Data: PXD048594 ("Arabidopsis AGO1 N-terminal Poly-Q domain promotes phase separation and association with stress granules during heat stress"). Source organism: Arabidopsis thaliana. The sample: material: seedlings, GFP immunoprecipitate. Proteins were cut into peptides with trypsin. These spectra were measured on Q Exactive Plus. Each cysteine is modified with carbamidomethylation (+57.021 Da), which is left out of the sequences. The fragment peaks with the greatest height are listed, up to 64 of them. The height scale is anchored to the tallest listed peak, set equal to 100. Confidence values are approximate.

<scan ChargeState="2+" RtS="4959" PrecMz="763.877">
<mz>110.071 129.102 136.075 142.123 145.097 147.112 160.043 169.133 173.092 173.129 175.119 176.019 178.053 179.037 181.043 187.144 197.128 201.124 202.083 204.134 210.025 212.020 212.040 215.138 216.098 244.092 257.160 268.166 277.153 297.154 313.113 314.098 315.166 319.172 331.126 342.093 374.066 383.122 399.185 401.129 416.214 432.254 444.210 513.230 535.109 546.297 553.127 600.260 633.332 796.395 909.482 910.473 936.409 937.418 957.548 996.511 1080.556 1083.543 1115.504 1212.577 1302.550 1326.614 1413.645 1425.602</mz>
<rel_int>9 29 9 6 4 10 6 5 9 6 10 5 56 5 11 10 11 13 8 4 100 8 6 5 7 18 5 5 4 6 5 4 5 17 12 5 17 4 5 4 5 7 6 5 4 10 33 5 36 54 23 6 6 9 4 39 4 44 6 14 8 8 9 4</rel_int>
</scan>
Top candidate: LSNESSLYSNLGSR
Conf.: almost certain
Theoretical neutral mass: 1525.7372 Da | Share of listed intensity explained: 43% | Bond coverage: 12 of 13
Peaks accounted for: y1 +R (175.12), y3 +GS (319.17), y4 +L (432.25), y5 +N (546.30), y6 +S (633.33), y7 +Y (796.40), y8 +L (909.48), y9 +S (996.51), y10 +S (1083.54), y11 +E (1212.58), y12 +N (1326.61), y13 +S (1413.65), b2 +LS (201.12), b3 +N (315.17), b4 +E (444.21), b3-H2O (297.15), b5-H2O (513.23), b6-H2O (600.26), a2 (173.13), a4 (416.21), int SNE-H2O (313.11), int SNE (331.13), immonium Y (136.08)